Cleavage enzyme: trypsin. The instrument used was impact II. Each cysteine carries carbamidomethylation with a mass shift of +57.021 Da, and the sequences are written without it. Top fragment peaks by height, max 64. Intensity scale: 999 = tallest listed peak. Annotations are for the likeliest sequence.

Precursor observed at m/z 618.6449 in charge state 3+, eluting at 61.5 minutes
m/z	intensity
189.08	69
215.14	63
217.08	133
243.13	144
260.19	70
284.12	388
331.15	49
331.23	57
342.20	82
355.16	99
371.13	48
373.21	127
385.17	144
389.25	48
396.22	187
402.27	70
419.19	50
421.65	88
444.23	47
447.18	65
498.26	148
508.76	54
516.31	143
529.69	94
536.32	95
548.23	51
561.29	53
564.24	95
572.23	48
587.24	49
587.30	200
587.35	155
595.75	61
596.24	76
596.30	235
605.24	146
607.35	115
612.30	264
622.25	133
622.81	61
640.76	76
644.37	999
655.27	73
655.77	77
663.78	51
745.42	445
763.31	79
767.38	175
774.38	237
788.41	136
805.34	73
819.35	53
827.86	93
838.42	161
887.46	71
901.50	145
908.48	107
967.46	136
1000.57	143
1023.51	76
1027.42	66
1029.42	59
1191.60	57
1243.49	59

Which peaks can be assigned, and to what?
{"389.25": "y3", "536.32": "y4", "607.35": "y5", "767.38": "y6", "838.42": "y7", "967.46": "y8", "564.24": "b5", "331.15": "b6^2", "774.38": "b7", "887.46": "b8", "444.23": "b8^2", "508.76": "b9^2"}

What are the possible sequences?
KCSTSPLLEACAFLTR (0.99)

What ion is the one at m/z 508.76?
The ion at m/z 508.76 is b9^2, corresponding to the first 9 residues (KCSTSPLLE), charge 2+.

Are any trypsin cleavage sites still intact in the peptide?
1 left uncut: after K1.

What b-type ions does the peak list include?
b5, b6, b7, b8 and b9.